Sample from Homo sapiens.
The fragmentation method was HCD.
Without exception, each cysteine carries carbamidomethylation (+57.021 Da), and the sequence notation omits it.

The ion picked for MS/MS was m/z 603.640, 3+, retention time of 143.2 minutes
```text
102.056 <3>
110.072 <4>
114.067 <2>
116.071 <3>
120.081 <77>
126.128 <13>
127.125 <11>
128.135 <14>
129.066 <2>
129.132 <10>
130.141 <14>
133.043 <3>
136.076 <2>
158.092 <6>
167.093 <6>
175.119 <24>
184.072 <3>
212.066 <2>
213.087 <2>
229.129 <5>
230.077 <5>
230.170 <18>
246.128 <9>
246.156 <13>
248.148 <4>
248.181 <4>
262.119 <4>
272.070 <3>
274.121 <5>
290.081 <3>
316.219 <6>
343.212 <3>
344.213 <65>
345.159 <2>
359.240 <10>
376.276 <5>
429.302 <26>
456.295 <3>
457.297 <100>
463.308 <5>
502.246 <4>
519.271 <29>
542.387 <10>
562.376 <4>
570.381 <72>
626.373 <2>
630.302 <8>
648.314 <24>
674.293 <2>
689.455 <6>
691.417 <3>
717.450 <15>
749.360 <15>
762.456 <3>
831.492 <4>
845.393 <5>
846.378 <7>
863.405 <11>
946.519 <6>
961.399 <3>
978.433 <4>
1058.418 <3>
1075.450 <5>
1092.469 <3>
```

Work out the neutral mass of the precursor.
That works out to 1807.898 Da: (m/z − 1.00728) × 3.

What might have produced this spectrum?
TKNLLFNDNTECLAR 0.99

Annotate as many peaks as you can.
102.056 (imm E); 120.081 (imm F); 133.043 (imm C(cam)); 158.092 (y1-NH3); 175.119 (y1); 229.129 (y2-NH3); 246.156 (y2); 345.159 (CLA internal); 359.240 (y3); 502.246 (y4-NH3); 519.271 (y4); 630.302 (y5-H2O); 648.314 (y5); 749.360 (y6); 845.393 (y7-H2O); 846.378 (y7-NH3); 863.405 (y7); 961.399 (y8-NH3); 978.433 (y8); 1075.450 (y9-NH3); 1092.469 (y9)

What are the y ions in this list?
y1, y2, y3, y4, y5, y6, y7, y8 and y9.

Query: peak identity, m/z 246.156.
The peak at m/z 246.156 is the ion y2, which here means the last 2 residues (AR), charge 1+.

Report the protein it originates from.
Lactotransferrin (LTF, P02788), residues 657 to 671.